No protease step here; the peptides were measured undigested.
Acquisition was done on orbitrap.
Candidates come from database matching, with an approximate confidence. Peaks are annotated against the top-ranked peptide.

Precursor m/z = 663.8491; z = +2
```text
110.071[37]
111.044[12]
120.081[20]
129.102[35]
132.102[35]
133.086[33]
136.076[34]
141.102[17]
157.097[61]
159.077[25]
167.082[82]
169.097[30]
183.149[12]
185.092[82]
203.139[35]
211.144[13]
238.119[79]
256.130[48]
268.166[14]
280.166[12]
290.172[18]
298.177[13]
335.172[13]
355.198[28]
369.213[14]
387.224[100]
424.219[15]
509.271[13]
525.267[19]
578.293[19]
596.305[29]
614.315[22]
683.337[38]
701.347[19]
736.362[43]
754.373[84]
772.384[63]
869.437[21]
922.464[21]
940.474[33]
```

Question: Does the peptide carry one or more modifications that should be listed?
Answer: No, there is none to report.

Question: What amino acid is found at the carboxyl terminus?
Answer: L/I = leucine or isoleucine.

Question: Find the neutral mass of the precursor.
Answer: 1325.684 Da, calculated as (m/z − 1.00728) × 2.

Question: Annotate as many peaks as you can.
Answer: y_1 132.102, internal AP-CO 141.102, a_2 157.097, internal AS 159.077, b_2-H2O 167.082, internal AP 169.097, internal PL-CO 183.149, b_2 185.092, y_2 203.139, internal PL 211.144, internal SAP-H2O 238.119, internal SAP 256.130, internal PLG 268.166, b_3-H2O 280.166, y_3 290.172, b_3 298.177, b_4 355.198, y_4-H2O 369.213, y_4 387.224, b_5-H2O 424.219, b_6-H2O 525.267, b_7-H2O 596.305, b_7 614.315, b_8-H2O 683.337, b_8 701.347, b_9-H2O 754.373, b_9 772.384, b_10 869.437, b_11-H2O 922.464, b_11 940.474

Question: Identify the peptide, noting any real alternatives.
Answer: SPLGSTASAPAPSAL
Est. probability: 0.99